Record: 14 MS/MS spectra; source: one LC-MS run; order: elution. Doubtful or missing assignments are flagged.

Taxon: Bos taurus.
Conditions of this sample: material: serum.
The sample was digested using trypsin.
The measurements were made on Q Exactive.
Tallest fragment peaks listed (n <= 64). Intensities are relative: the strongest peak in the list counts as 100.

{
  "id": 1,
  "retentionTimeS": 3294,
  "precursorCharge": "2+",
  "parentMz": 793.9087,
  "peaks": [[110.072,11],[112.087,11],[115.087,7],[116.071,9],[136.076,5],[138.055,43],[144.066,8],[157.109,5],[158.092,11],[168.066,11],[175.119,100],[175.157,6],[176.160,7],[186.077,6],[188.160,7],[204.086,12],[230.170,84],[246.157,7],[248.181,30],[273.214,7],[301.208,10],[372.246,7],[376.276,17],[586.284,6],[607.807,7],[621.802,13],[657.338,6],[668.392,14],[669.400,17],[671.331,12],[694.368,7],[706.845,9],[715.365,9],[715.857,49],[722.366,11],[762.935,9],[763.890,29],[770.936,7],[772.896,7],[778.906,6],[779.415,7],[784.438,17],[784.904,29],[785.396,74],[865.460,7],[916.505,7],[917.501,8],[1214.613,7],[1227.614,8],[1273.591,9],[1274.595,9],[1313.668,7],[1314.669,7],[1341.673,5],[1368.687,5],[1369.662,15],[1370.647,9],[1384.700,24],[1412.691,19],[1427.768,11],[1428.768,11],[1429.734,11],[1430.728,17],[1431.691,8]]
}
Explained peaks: y1 +R at 175.119; y2 +A at 246.157; y8 at 865.460; b1 +[+229.1629]-A at 301.208; b2 +A at 372.246; b5 +AQE[+21.9819] at 722.366; b11 at 1341.673; b12 +A at 1412.691; y1-H2O at 157.109; y1-NH3 at 158.092; a1 at 273.214; a5 at 694.368; a11 at 1313.668; a12 at 1384.700; precursor-H2O++ at 784.904; precursor-NH3++ at 785.396; immonium R-NH3 at 112.087; immonium Y at 136.076; tag ion at 230.170; a11 M+1 at 1314.669
Candidate: [+229.1629]-AAAQEQYSAAVAR plus a sodium ion in place of a proton (+21.982 Da), site not determined
Match probability: 0.40
Observed mass: 1585.803 Da

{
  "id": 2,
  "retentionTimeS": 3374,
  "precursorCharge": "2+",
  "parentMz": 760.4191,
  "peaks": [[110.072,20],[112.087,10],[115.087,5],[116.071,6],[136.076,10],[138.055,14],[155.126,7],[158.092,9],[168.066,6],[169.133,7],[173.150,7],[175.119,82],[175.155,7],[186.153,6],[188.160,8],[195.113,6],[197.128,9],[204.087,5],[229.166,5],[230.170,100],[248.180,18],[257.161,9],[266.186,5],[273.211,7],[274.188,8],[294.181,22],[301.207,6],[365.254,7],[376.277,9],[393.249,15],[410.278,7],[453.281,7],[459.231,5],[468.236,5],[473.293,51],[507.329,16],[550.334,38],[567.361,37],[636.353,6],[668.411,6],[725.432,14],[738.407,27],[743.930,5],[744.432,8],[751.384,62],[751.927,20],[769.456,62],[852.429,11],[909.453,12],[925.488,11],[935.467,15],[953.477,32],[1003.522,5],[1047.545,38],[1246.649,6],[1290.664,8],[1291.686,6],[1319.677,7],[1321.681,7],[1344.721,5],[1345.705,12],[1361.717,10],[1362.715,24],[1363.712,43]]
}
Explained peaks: y1 +R at 175.119; y2 +V at 274.188; y5 +PPV at 567.361; y6 +T at 668.411; y7 +T at 769.456; y9 +YD at 1047.545; b2 +K[+229.1629]D at 473.293; b3 +Y at 636.353; b4 +D at 751.384; b5 +T at 852.429; b6 +T at 953.477; b9 +PPV at 1246.649; y1-NH3 at 158.092; y2-NH3 at 257.161; y4-NH3 at 453.281; y5-NH3 at 550.334; b6-H2O at 935.467; b6-H2O++ at 468.236; a6 at 925.488; internal-PV-CO at 169.133; internal-PP at 195.113; internal-PV at 197.128; internal-PPV at 294.181; internal-PPVV at 393.249; immonium R-NH3 at 112.087; immonium Y at 136.076; tag ion at 230.170
Candidate: K[+229.1629]DYDTTPPVVR
Match probability: 0.70
Other candidates: [+229.1629]-KDYDTTPPVVR 0.20
The site of the modification is ambiguous.
Observed mass: 1518.824 Da

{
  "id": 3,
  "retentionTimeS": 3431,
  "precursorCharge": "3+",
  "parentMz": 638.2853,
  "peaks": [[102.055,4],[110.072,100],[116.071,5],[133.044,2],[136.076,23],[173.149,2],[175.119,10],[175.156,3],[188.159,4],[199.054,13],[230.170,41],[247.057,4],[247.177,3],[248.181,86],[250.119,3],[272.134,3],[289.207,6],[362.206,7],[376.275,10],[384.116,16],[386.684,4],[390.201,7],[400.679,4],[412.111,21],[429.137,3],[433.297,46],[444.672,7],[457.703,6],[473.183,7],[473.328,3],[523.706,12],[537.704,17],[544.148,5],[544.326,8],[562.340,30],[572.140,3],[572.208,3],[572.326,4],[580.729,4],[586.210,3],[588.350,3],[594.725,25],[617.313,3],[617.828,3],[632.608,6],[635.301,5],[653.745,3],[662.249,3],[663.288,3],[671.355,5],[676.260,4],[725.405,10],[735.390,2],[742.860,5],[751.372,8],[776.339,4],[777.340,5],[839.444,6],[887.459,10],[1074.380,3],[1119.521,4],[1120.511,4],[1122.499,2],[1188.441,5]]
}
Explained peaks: nothing assigned
Candidate: no confident match
Observed mass: 1911.834 Da

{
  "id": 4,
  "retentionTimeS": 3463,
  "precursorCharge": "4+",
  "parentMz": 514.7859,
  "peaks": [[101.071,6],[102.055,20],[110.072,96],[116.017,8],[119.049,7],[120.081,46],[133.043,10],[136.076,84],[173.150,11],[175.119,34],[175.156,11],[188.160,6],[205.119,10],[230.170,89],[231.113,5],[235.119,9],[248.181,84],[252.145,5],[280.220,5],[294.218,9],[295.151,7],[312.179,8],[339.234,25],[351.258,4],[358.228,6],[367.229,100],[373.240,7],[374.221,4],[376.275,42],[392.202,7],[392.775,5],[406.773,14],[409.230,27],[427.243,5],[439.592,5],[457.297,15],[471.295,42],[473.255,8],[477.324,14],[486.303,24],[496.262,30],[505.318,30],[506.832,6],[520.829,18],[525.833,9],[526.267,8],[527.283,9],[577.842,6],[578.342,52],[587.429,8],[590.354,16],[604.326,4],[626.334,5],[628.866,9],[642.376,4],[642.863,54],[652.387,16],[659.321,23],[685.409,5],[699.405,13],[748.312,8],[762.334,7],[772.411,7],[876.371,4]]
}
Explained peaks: y1 +R at 175.119; y2 +H at 312.179; y3 +P at 409.230; y3++ at 205.119; y4 +S at 496.262; y5 +Y at 659.321; y6 +L at 772.411; b1 +[+229.1629]-K[+229.1629] at 587.429; b1++ at 294.218; b3++ +PQ at 406.773; b4++ +E at 471.295; b5++ +V at 520.829; b6++ +N[+0.9840] at 578.342; b7++ +E at 642.863; b8++ +L at 699.405; y2-NH3 at 295.151; y3-NH3 at 392.202; internal-PH at 235.119; immonium Q at 101.071; immonium E at 102.055; immonium H at 110.072; immonium Y at 136.076; tag ion at 230.170
Candidate: [+229.1629]-K[+229.1629]PQEVN[+0.9840]ELYSPHR
Match probability: 0.98
Chemical formula: C86[13C]8H148N22[15N]2O27
Intensity explained: 52%
Protein: Pregnancy zone protein (LOC506828, F1MJK3)
Location: 1202-1214
Observed mass: 2055.114 Da

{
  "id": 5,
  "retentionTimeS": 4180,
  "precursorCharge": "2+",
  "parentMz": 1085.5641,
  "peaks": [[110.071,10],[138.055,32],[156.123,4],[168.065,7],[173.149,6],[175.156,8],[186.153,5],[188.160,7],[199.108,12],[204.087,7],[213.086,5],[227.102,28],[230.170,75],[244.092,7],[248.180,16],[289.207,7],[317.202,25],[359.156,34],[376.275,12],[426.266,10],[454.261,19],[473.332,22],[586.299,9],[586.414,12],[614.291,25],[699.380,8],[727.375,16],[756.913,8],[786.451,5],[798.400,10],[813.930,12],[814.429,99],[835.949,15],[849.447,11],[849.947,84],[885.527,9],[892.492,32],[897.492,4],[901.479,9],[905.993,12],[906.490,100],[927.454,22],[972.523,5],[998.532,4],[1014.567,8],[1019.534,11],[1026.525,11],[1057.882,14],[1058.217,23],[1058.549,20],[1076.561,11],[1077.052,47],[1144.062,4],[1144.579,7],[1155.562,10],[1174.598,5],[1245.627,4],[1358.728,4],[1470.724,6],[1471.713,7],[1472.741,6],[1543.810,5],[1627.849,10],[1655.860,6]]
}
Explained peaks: y3 +PEN at 359.156; b1 +[+229.1629]-S at 317.202; b2 +H at 454.261; b3 +C[+57.0215] at 614.291; b4 +I at 727.375; b6 +AE at 927.454; b7 +V at 1026.525; b8 +E at 1155.562; b9++ +K[+229.1629] at 756.913; b10 +D at 1627.849; b10++ at 814.429; b11++ +A at 849.947; b12++ +I at 906.490; b14++ +PE at 1019.534; y2-H2O at 244.092; y7-NH3 at 998.532; b12-H2O++ at 897.492; a1 at 289.207; a2 at 426.266; a3 at 586.299; a4 at 699.380; precursor-H2O++ at 1076.561; precursor-NH3++ at 1077.052; internal-PE-CO at 199.108; internal-PE at 227.102; immonium H at 110.071; tag ion at 230.170
Candidate: [+229.1629]-SHC[+57.0215]IAEVEK[+229.1629]DAIPEN
Match probability: 0.99
Chemical formula: C87[13C]8H154N22[15N]2O31S
Intensity explained: 65%
Protein: Albumin (ALB, P02769)
Location: 310-324
Observed mass: 2169.114 Da

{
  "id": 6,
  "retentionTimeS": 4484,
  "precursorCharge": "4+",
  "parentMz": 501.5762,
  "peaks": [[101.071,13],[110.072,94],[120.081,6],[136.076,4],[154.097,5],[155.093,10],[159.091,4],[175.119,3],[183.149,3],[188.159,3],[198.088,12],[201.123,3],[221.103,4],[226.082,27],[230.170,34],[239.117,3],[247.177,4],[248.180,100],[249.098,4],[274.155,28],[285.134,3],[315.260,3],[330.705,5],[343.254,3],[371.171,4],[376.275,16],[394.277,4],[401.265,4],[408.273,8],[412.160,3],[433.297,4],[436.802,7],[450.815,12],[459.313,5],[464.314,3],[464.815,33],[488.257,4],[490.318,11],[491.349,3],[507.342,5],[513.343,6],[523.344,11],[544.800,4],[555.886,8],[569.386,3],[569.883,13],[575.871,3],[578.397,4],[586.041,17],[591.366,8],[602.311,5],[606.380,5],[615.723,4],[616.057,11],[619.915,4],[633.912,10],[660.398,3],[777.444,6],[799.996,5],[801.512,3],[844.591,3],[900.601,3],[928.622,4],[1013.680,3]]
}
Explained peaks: nothing assigned
Candidate: no reliable match
Observed mass: 2002.276 Da

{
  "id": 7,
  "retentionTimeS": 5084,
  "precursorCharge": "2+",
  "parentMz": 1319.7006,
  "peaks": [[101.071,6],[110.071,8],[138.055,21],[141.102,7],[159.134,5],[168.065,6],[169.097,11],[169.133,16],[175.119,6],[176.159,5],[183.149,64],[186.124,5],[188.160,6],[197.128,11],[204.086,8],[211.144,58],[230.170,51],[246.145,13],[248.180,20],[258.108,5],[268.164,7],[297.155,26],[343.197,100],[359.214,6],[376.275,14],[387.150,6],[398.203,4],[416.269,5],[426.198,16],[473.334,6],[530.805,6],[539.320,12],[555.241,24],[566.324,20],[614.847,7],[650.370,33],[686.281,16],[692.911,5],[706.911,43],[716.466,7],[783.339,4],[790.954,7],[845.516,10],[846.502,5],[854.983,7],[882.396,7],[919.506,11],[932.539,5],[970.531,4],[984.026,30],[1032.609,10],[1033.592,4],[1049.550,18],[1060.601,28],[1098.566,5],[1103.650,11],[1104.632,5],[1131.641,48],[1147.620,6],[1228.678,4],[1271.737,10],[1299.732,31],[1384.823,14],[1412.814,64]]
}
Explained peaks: y3 +LGG at 246.145; y4 +P at 343.197; y6 +PV at 539.320; b1 +[+229.1629]-E at 359.214; b2 +K[+229.1629] at 716.466; b3 +E at 845.516; b4 +S at 932.539; b5 +Q at 1060.601; b6 +A at 1131.641; b7 +P at 1228.678; b8 +A at 1299.732; b9 +L at 1412.814; b11++ +PA at 790.954; b12++ +Q at 854.983; b13++ +E at 919.506; b14++ +E at 984.026; b15++ +M at 1049.550; b17++ +PV at 1147.620; a5 at 1032.609; a6 at 1103.650; a8 at 1271.737; a9 at 1384.823; internal-PLG at 268.164; internal-QAP at 297.155; internal-QEE at 387.150; internal-PAQE at 426.198; internal-PAQEE at 555.241; internal-PAQEEM at 686.281; immonium Q at 101.071; tag ion at 230.170
Candidate: [+229.1629]-EK[+229.1629]ESQAPALPAQEEMPVPLGG isolated at M+2
Match probability: 0.99
Chemical formula: C110[13C]8H192N26[15N]2O37S
Intensity explained: 58%
Protein: Apolipoprotein A-IV (APOA4, Q32PJ2)
Location: 360-380
Observed mass: 2637.387 Da (M+2 peak)

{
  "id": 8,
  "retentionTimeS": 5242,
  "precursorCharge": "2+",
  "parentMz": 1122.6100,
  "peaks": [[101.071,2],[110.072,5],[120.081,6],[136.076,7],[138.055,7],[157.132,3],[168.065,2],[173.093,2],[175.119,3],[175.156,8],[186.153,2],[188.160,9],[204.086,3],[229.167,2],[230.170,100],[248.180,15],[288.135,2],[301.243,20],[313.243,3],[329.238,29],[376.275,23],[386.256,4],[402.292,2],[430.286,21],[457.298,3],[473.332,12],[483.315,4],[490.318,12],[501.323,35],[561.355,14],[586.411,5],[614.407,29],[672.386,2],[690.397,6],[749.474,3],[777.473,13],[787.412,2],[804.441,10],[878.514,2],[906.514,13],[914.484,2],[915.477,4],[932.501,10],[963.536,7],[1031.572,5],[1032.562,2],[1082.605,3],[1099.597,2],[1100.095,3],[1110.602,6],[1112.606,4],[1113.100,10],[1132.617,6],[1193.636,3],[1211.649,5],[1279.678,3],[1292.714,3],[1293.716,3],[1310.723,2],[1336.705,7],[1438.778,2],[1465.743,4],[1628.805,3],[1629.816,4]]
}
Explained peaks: y1 +K[+229.1629] at 376.275; y2 +N at 490.318; y3 +A at 561.355; y4 +E at 690.397; y5 +N at 804.441; y6 +Q at 932.501; y7 +V at 1031.572; y8 +T at 1132.617; y9 +F at 1279.678; y10 +G at 1336.705; y11 +E at 1465.743; y12 +Y at 1628.805; b1 +[+229.1629]-V at 329.238; b2 +T at 430.286; b3 +A at 501.323; b4 +L at 614.407; b5 +Y at 777.473; b6 +E at 906.514; b7 +G at 963.536; b8 +F at 1110.602; b9 +T at 1211.649; b10 +V at 1310.723; b11 +Q at 1438.778; y4-H2O at 672.386; y5-NH3 at 787.412; y6-H2O at 914.484; y6-NH3 at 915.477; b3-H2O at 483.315; b9-H2O at 1193.636; b10-H2O at 1292.714; a1 at 301.243; a2 at 402.292; a3 at 473.332; a4 at 586.411; a5 at 749.474; a6 at 878.514; a8 at 1082.605; precursor-H2O++ at 1112.606; precursor-NH3++ at 1113.100; internal-TA at 173.093; immonium Q at 101.071; immonium F at 120.081; immonium Y at 136.076; tag ion at 230.170; b10-H2O M+1 at 1293.716; y12 M+1 at 1629.816
Candidate: [+229.1629]-VTALYEGFTVQNEANK[+229.1629] isolated at M+2
Match probability: 0.99
Chemical formula: C95[13C]8H162N22[15N]2O31
Intensity explained: 86%
Protein: Fibrinogen beta chain (FGB, P02676)
Location: 329-344
Observed mass: 2243.205 Da (M+2 peak)

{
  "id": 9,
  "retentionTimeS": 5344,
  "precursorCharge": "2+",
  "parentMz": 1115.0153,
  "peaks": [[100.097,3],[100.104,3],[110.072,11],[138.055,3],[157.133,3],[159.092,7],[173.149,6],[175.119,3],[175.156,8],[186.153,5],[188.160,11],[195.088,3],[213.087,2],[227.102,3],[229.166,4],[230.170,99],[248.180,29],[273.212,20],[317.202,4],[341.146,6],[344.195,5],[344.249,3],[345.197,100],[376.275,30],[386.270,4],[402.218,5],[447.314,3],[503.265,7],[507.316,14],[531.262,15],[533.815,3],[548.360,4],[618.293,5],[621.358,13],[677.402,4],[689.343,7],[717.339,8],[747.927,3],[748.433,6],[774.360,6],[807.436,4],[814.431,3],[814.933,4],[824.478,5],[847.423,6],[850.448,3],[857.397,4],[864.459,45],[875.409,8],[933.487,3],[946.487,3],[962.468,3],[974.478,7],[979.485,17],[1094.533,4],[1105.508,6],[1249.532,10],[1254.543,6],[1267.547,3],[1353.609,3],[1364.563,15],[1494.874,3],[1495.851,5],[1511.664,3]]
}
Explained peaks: y1 +K[+229.1629] at 376.275; y2 +M at 507.316; y3 +N at 621.358; y4 +W at 807.436; y5 +G at 864.459; y6 +D at 979.485; y8 +C[+57.0215]D at 1254.543; y9 +V at 1353.609; b1 +[+229.1629]-N[+0.9840] at 345.197; b2 +G at 402.218; b3 +E at 531.262; b4 +W at 717.339; b5 +G at 774.360; b6 +T at 875.409; b7 +V at 974.478; b9 +C[+57.0215]D at 1249.532; b10 +D at 1364.563; y6-NH3 at 962.468; b6-H2O at 857.397; a1 at 317.202; a3 at 503.265; a4 at 689.343; a7 at 946.487; precursor-H2O++ at 1105.508; immonium W at 159.092; tag ion at 230.170
Candidate: [+229.1629]-N[+0.9840]GEWGTVC[+57.0215]DDGWNMK[+229.1629] isolated at M+1
Match probability: 0.90
Chemical formula: C90[13C]8H144N22[15N]2O31S2
Intensity explained: 69%
Protein: SRCR domain-containing protein (LOC787904, A0ABI0P1U1)
Location: 42-56
Observed mass: 2228.016 Da (M+1 peak)

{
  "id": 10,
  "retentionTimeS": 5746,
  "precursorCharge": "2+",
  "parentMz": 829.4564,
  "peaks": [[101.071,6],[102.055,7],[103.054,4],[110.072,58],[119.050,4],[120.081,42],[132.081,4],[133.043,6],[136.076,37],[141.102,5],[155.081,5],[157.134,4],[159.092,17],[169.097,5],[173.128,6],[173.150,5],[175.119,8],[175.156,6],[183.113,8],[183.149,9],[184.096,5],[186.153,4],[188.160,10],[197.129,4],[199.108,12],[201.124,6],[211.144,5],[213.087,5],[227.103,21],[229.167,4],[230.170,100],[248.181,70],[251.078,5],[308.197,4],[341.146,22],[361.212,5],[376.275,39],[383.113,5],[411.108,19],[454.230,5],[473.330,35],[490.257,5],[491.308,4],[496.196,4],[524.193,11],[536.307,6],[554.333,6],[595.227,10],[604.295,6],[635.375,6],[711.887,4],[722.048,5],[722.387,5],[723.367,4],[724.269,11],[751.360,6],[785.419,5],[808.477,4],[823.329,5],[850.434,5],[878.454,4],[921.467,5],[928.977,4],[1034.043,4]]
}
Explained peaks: y1 +K[+229.1629] at 376.275; y2 +D at 491.308; y5 +AFV at 808.477; b1 +[+229.1629]-M at 361.212; b2 +E at 490.257; b3 +N at 604.295; b4 +F at 751.360; b5 +V at 850.434; b6 +A at 921.467; a4 at 723.367; immonium E at 102.055; immonium F at 120.081; tag ion at 230.170
Candidate: [+229.1629]-MENFVAFVDK[+229.1629]
Match probability: 0.85
Chemical formula: C71[13C]8H122N14[15N]2O20S
Intensity explained: 31%
Protein: Albumin (ALB, P02769)
Location: 571-580
Observed mass: 1656.898 Da

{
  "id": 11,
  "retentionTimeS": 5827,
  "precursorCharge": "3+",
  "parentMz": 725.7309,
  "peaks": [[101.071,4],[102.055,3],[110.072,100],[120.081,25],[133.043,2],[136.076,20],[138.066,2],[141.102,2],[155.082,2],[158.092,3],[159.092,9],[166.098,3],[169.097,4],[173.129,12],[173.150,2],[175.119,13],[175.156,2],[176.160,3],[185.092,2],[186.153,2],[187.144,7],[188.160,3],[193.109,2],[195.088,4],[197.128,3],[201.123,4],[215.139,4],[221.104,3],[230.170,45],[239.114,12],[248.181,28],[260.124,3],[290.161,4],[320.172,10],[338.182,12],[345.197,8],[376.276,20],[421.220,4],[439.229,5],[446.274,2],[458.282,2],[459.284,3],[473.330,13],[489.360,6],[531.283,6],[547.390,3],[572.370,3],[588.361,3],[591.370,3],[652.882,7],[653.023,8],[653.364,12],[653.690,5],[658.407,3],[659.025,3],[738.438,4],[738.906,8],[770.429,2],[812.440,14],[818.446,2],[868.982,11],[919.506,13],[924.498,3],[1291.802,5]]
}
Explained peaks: y1 +R at 175.119; y4 +ASL at 446.274; y8++ at 588.361; y9++ +E at 652.882; y11++ +GD at 738.906; y12++ +F at 812.440; y13++ +L at 868.982; y14++ +T at 919.506; y15+++ +H at 659.025; b2 +SL at 201.123; b3 +H at 338.182; b4 +T at 439.229; y1-NH3 at 158.092; b3-H2O at 320.172; b4-H2O at 421.220; a2 at 173.129; internal-TL-CO at 187.144; internal-TL-H2O at 197.128; internal-TL at 215.139; internal-HT-H2O at 221.104; internal-HT at 239.114; immonium E at 102.055; immonium H at 110.072; immonium F at 120.081; immonium C(cam) at 133.043; tag ion at 230.170
Candidate: SLHTLFGDELC[+57.0215]K[+229.1629]VASLR
Match probability: 0.99
Chemical formula: C93[13C]4H160N25[15N]O28S
Intensity explained: 60%
Protein: Albumin (ALB, P02769)
Location: 89-105
Observed mass: 2174.171 Da

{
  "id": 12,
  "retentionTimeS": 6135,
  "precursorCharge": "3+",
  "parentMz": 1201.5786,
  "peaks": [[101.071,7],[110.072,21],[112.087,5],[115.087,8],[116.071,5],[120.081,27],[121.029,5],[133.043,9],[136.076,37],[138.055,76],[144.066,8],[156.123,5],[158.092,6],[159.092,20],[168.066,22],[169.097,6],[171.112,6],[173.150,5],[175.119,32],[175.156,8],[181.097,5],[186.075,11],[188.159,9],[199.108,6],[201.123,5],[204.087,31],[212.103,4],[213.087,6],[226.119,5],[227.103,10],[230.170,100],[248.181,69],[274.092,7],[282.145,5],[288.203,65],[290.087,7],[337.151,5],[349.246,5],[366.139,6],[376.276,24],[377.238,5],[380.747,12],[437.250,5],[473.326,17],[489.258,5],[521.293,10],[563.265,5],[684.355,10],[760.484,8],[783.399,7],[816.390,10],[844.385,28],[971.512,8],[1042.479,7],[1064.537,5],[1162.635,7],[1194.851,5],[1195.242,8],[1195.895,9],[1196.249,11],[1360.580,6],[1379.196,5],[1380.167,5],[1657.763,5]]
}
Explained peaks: y1 +R at 175.119; y2 +L at 288.203; y4 +K[+229.1629]D at 760.484; y4++ at 380.747; y14++ at 971.512; y16++ +AD at 1064.537; y22++ at 1379.196; b1 +[+229.1629]-F at 377.238; b3 +GS at 521.293; b4 +Y at 684.355; b5 +C[+57.0215] at 844.385; b7 +PT at 1042.479; b10 +TC[+57.0215]G at 1360.580; y1-NH3 at 158.092; a1 at 349.246; a5 at 816.390; precursor-NH3+++ at 1195.242; immonium Q at 101.071; immonium R-NH3 at 112.087; immonium F at 120.081; immonium C(cam) at 133.043; immonium Y at 136.076; tag ion at 230.170
Candidate: [+229.1629]-FGSYC[+57.0215]PTTC[+57.0215]GIADFLNNYQTSVDK[+229.1629]DLR isolated at M+2
Match probability: 0.65
Other candidates: [+229.1629]-FGSYC[+57.0215]PTTC[+57.0215]GIADFLN[+0.9840]NYQTSVDK[+229.1629]DLR isolated at M+1 0.10; [+229.1629]-FGSYC[+57.0215]PTTC[+57.0215]GIADFLNN[+0.9840]YQTSVDK[+229.1629]DLR isolated at M+1 0.10
Either deamidation, or the instrument picked a heavier isotope.
Protein: Fibrinogen gamma-B chain (FGG, P12799)
Location: 39-65
Observed mass: 3601.714 Da (M+2 peak)

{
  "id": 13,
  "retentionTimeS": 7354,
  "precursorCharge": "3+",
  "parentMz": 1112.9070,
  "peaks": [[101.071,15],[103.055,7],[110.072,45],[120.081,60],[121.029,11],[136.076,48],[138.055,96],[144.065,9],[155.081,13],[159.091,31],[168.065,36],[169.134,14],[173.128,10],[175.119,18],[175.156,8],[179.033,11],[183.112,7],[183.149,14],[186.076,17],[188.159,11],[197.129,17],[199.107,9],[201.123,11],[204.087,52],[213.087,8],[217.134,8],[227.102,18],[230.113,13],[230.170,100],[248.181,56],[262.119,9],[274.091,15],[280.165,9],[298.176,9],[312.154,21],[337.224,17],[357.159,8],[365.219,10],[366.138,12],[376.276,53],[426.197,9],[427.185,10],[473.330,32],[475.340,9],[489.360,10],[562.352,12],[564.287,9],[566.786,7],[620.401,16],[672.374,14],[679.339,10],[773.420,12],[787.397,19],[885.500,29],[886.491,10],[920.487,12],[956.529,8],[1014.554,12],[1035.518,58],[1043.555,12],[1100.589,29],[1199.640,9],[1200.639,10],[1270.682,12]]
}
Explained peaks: y1 +R at 175.119; y7 at 885.500; y8 +A at 956.529; y9 +S at 1043.555; y10 +G at 1100.589; y11 +V at 1199.640; y12 +A at 1270.682; b4 at 672.374; b5 +T at 773.420; b6 +F at 920.487; b7 +D at 1035.518; internal-DPV at 312.154; internal-PMQ at 357.159; internal-PVDN at 426.197; immonium Q at 101.071; immonium F at 120.081; tag ion at 230.170; y11 M+1 at 1200.639
Candidate: [+229.1629]-EELATFDPVDNIVFNMAVGSAPMQLQLR isolated at M+2
Match probability: 0.85
Chemical formula: C145[13C]4H237N36[15N]O45S2
Intensity explained: 33%
Protein: Apolipoprotein M (APOM, F1MYX2)
Location: 86-113
Observed mass: 3335.699 Da (M+2 peak)

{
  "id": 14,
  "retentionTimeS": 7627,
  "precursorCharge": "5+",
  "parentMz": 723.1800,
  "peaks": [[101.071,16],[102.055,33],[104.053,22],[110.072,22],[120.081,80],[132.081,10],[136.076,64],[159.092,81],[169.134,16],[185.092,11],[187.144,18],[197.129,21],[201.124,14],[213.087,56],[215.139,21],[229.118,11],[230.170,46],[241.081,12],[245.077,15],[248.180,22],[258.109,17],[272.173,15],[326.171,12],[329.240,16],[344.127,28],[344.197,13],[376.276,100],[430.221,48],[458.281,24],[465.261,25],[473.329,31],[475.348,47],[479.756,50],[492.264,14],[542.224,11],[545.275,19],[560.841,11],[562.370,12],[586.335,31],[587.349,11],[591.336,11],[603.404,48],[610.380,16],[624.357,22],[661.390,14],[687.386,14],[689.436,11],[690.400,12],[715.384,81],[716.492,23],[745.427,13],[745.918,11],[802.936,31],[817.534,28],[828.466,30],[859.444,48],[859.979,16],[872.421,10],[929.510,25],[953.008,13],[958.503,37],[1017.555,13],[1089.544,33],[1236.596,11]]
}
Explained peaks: y2 +PR at 272.173; b1 +[+229.1629]-V at 329.240; b2 +E at 458.281; b3 +Q at 586.335; b4 +E at 715.384; b5 +L at 828.466; b6 +T at 929.510; y4-CH4SO at 492.264; y5-CH4SO at 591.336; y6-CH4SO at 690.400; a4 at 687.386; internal-PDM at 344.127; immonium Q at 101.071; immonium E at 102.055; immonium M at 104.053; immonium H at 110.072; immonium W at 159.092; tag ion at 230.170
Candidate: [+229.1629]-VEQELTPDMLQEWLDELTETLLVVHM[+15.9949]PR isolated at M+2
Match probability: 0.35
Other candidates: [+229.1629]-VEQELTPDM[+15.9949]LQEWLDELTETLLVVHMPR isolated at M+2 0.10
The site of the modification is ambiguous.
Observed mass: 3610.864 Da (M+2 peak)